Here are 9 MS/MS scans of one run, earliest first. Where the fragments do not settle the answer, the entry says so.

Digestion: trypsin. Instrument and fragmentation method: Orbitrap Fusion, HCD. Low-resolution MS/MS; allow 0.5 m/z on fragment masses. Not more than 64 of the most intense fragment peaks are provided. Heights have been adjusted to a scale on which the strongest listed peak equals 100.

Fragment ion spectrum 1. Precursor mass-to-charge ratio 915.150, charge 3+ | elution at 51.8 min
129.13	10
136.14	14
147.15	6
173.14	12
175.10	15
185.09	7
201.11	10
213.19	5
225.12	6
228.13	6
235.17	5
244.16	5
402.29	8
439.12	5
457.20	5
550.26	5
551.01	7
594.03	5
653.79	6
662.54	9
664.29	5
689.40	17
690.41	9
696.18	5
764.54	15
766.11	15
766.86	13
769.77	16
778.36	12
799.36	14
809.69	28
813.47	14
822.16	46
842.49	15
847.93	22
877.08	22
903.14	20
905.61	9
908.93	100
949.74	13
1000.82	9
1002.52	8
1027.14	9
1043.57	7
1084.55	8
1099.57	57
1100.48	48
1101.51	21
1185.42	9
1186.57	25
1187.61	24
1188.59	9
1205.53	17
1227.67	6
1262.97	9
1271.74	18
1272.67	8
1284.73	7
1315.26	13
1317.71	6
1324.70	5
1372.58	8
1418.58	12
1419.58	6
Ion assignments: 175.10 (y1 +R); 402.29 (y3 +VK); 689.40 (y6 +SIS); 1002.52 (y9 +VVD); 1099.57 (y10 +P); 550.26 (y10++); 1186.57 (y11 +S); 662.54 (y12++ +H); 1185.42 (y21++); 809.69 (y22+++ +G); 847.93 (y23+++ +N(deam)); 877.08 (y24+++ +S); 201.11 (b2 +IS); 1317.71 (b12); 1418.58 (b13 +T); 778.36 (b14++ +H); 822.16 (b15++ +S); 1027.14 (b19++); 173.14 (a2); 769.77 (b14-NH3++ or b14-H2O++); 690.41 (y6 isotope); 1100.48 (y10 isotope); 1419.58 (b13 isotope)
ID: ISN(deam)GEGVERVFQTHSPVVDSISVKR via the M+2 peak
Est. probability: 60%
Alternative assignments: ISNGEGVERVFQ(deam)THSPVVDSISVKR via the M+2 peak - 30%

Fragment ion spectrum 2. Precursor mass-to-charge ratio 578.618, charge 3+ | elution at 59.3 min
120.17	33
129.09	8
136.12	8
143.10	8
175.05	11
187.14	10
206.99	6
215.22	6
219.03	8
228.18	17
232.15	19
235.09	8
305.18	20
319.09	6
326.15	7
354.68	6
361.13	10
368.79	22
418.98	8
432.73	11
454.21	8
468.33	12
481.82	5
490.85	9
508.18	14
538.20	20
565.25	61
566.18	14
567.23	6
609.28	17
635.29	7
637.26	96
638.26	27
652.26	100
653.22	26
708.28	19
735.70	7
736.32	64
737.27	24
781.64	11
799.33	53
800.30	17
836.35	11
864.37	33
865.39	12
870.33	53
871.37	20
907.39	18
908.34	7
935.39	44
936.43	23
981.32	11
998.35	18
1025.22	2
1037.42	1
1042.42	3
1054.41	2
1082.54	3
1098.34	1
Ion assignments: 175.05 (y1 +R); 232.15 (y2 +G); 361.13 (y3 +E); 508.18 (y4 +F); 565.25 (y5 +G); 652.26 (y6 +S); 799.33 (y7 +F); 870.33 (y8 +A); 998.35 (y9 +Q); 538.20 (b3 +RW(diox)Y); 637.26 (b4 +V); 319.09 (b4++); 736.32 (b5 +V); 368.79 (b5++); 864.37 (b6 +Q); 432.73 (b6++); 935.39 (b7 +A); 468.33 (b7++); 1082.54 (b8 +F); 635.29 (y6-NH3); 490.85 (y9-H2O++); 129.09 (a1); 609.28 (a4); 836.35 (a6); 120.17 (Imm-F); 136.12 (Imm-Y); 566.18 (y5 isotope); 638.26 (b4 isotope); 653.22 (y6 isotope); 737.27 (b5 isotope); 800.30 (y7 isotope); 865.39 (b6 isotope); 871.37 (y8 isotope); 936.43 (b7 isotope)
ID: RW(diox)YVVQAFSGFEGR
Est. probability: 80%
Alternative assignments: other - 20%

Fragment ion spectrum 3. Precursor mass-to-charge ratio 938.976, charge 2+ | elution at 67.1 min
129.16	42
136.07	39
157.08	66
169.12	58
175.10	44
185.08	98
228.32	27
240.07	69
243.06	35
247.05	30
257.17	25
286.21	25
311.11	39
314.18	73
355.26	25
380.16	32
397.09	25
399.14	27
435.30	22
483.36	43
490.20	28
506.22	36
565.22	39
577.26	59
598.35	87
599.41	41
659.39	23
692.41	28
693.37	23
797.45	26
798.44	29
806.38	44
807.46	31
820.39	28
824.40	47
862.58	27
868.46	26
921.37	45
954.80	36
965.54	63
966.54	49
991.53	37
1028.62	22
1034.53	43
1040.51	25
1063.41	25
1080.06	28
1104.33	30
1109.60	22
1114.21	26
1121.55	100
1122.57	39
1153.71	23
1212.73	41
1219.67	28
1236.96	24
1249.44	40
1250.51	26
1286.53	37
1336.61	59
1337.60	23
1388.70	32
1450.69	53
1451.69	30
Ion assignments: 175.10 (y1 +R); 435.30 (y3 +FI); 506.22 (y4 +A); 577.26 (y5 +A); 692.41 (y6 +N(deam)); 806.38 (y7 +N); 921.37 (y8 +D); 1034.53 (y9 +L); 1121.55 (y10 +S); 1249.44 (y11 +Q); 1336.61 (y12 +S); 1450.69 (y13 +N); 185.08 (b2 +AL); 314.18 (b3 +E); 286.21 (a3); 399.14 (a4); 157.08 (a2 or y1-H2O); 1122.57 (y10 isotope); 1250.51 (y11 isotope); 1337.60 (y12 isotope); 1451.69 (y13 isotope)
ID: ALEINSQSLDNN(deam)AAFIR
Est. probability: 95%

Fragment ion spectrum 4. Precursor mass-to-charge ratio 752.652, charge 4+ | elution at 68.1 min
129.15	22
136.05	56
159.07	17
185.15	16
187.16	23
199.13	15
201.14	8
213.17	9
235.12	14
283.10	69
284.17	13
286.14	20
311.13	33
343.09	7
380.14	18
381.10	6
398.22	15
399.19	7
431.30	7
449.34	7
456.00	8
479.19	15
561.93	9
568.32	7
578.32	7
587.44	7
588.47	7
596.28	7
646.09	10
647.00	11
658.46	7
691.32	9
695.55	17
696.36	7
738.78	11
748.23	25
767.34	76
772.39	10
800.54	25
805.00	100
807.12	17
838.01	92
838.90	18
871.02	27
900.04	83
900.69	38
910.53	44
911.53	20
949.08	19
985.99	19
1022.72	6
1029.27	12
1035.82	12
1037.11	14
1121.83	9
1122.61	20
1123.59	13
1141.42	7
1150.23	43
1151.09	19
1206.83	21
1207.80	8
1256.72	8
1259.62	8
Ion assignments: 587.44 (y5); 910.53 (y8 +PLL); 1122.61 (y10 +PD); 561.93 (y10++); 1259.62 (y11 +H); 807.12 (y14++ +KKP); 1035.82 (y18++); 1121.83 (y20++ +GD); 1150.23 (y21++ +G); 767.34 (y21+++); 1206.83 (y22++ +I); 805.00 (y22+++); 838.01 (y23+++ +V); 871.02 (y24+++ +V); 900.04 (y25+++ +S); 949.08 (y26+++ +F); 311.13 (b2 +YF); 398.22 (b3 +S); 596.28 (b5 +VV); 286.14 (y2-H2O); 380.14 (b3-H2O); 479.19 (b4-H2O); 578.32 (b5-H2O); 691.32 (b6-H2O); 283.10 (a2); 568.32 (a5); 136.05 (Imm-Y); 381.10 (b3-H2O isotope); 911.53 (y8 isotope); 1123.59 (y10 isotope)
ID: YFSVVIGGDDVQN(deam)KKPHPDPLLLVAER
Est. probability: 25%
Alternative assignments: YFSVVIGGDDVQ(deam)NKKPHPDPLLLVAER - 15%; other - 60%

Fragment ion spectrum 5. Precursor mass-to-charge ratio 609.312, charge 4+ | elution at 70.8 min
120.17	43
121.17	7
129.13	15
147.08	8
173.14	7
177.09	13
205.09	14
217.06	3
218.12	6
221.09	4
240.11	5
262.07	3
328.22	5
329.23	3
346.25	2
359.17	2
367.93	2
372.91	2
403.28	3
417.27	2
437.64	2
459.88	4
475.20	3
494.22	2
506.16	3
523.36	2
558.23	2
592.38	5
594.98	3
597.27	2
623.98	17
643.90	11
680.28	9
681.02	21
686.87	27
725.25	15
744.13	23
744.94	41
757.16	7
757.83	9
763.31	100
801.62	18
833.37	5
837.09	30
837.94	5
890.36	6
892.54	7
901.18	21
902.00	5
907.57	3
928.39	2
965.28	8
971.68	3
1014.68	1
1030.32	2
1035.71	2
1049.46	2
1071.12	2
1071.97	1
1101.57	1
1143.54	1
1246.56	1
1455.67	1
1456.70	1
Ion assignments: 147.08 (y1 +K); 218.12 (y2 +A); 346.25 (y3 +Q); 475.20 (y4 +E); 1246.56 (y10); 623.98 (y10++); 680.28 (y11++ +L); 744.94 (y12++ +E); 801.62 (y13++ +L); 837.09 (y14++ +A); 901.18 (y15++ +Q); 965.28 (y16++ +K); 686.87 (y17+++ +E); 725.25 (y18+++ +N(deam)); 763.31 (y20+++ +GG); 205.09 (b2 +FG); 262.07 (b3 +G); 506.16 (b5 +N(deam)E); 833.37 (b8 +KQA); 594.98 (b11++ +LEL); 129.13 (y1-H2O); 328.22 (y3-H2O); 359.17 (b4-H2O); 971.68 (b17-H2O++); 177.09 (a2); 744.13 (y19+++ or b7-H2O); 120.17 (Imm-F)
ID: FGGN(deam)EKQALELPRELFEEQAK
Est. probability: 90%
Alternative assignments: FGGNEKQ(deam)ALELPRELFEEQAK - 5%

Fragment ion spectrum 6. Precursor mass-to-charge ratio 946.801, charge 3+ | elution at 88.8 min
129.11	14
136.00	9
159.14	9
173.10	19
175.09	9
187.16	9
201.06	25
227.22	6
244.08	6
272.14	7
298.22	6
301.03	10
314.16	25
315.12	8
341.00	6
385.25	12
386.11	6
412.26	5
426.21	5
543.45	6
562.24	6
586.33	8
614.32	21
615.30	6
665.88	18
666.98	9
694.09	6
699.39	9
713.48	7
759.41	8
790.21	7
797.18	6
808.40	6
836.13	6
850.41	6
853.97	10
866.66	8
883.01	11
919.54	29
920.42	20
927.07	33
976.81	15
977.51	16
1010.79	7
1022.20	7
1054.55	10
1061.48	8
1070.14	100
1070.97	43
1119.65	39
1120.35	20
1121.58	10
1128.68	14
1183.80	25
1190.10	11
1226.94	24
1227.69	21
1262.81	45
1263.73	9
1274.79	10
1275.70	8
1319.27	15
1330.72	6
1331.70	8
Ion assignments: no ion series assigned
ID: unassigned

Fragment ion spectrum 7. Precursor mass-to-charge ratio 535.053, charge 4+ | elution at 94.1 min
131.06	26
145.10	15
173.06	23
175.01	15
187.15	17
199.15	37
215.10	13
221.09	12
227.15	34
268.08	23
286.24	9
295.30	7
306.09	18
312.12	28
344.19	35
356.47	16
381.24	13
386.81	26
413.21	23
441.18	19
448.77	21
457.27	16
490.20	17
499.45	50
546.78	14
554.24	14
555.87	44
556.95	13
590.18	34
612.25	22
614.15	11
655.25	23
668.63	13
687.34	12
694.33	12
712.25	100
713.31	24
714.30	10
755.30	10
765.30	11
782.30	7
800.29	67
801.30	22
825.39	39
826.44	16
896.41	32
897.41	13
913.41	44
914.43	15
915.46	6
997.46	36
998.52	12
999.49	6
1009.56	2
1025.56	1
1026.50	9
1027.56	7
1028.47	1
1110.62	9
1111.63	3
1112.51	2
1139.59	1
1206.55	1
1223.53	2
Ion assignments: 175.01 (y1 +R); 312.12 (y2 +H); 441.18 (y3 +E); 554.24 (y4 +I); 655.25 (y5 +T); 712.25 (y6 +G); 825.39 (y7 +L); 413.21 (y7++); 896.41 (y8 +A); 448.77 (y8++); 997.46 (y9 +T); 499.45 (y9++); 1110.62 (y10 +L); 555.87 (y10++); 668.63 (y12++ +LL); 590.18 (b6); 687.34 (b7 +P); 344.19 (b7++); 800.29 (b8 +I); 913.41 (b9 +L); 457.27 (b9++); 1026.50 (b10 +L); 1139.59 (b11 +L); 694.33 (y6-H2O); 546.78 (y10-H2O++); 782.30 (b8-H2O); 131.06 (a2); 221.09 (y3++ or b5-H2O++); 713.31 (y6 isotope); 801.30 (b8 isotope); 826.44 (y7 isotope); 897.41 (y8 isotope); 914.43 (b9 isotope); 998.52 (y9 isotope); 1027.56 (b10 isotope); 1111.63 (y10 isotope)
ID: SAN(deam)KGMPILLLTALGTIEHR via the M+1 peak
Est. probability: 90%

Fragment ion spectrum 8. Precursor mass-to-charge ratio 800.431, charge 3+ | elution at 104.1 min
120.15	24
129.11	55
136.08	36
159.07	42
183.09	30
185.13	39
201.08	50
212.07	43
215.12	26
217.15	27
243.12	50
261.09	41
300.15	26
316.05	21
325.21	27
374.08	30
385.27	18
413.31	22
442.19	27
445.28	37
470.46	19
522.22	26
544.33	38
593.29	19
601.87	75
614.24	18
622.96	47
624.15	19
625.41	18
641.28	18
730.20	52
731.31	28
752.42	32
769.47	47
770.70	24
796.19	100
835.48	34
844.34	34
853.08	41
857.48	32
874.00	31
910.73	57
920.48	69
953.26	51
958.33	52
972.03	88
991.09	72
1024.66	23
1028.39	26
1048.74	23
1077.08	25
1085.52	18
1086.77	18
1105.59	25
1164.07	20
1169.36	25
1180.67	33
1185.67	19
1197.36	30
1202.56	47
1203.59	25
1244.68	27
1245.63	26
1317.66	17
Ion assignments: 261.09 (y2 +NK); 374.08 (y3 +L); 445.28 (y4 +A); 544.33 (y5 +V); 730.20 (y6 +W); 844.34 (y7 +N); 958.33 (y8 +N); 1105.59 (y9 +F); 1202.56 (y10 +P); 601.87 (y10++); 1317.66 (y11 +D); 201.08 (b2 +IS); 641.28 (b6); 769.47 (b7 +Q); 385.27 (b7++); 835.48 (b15++); 129.11 (y1-H2O); 243.12 (y2-H2O); 183.09 (b2-H2O); 442.19 (a5 or b8++); 120.15 (Imm-F); 159.07 (Imm-W); 731.31 (y6 isotope); 1203.59 (y10 isotope)
ID: ISLGVK(carb)QLAEDPFNNWVALNK
Est. probability: 85%
Alternative assignments: other - 15%

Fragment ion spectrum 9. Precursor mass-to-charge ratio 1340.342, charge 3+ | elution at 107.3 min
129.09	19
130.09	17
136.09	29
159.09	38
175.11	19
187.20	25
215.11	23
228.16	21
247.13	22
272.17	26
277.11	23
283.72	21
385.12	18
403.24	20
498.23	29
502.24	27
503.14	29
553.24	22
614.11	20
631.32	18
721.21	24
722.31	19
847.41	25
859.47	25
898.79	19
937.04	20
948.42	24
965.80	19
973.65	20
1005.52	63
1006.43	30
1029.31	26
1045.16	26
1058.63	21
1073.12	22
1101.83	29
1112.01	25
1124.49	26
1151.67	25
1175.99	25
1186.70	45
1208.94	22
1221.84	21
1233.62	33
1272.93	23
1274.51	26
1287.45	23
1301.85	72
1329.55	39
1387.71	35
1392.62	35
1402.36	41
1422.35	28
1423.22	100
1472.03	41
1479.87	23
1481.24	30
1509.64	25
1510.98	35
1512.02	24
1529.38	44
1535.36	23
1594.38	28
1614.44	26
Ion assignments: 175.11 (y1 +R); 272.17 (y2 +P); 965.80 (y18++); 1058.63 (y20++ +GE); 1151.67 (y22++ +VS); 1208.94 (y23++ +D); 1301.85 (y25++ +GE); 1423.22 (y27++ +LE); 1479.87 (y28++ +I); 1529.38 (y29++ +V); 247.13 (b2 +FV); 1221.84 (b23-H2O++); 1101.83 (y21++ or b21++)
ID: FVSTNGNLEVILEGEDVSGEIRTQEVAN(deam)AASQVAAFPR
Est. probability: 45%
Alternative assignments: FVSTNGNLEVILEGEDVSGEIRTQEVANAASQ(deam)VAAFPR - 25%; FVSTNGNLEVILEGEDVSGEIRTQ(deam)EVANAASQVAAFPR - 10%; other - 20%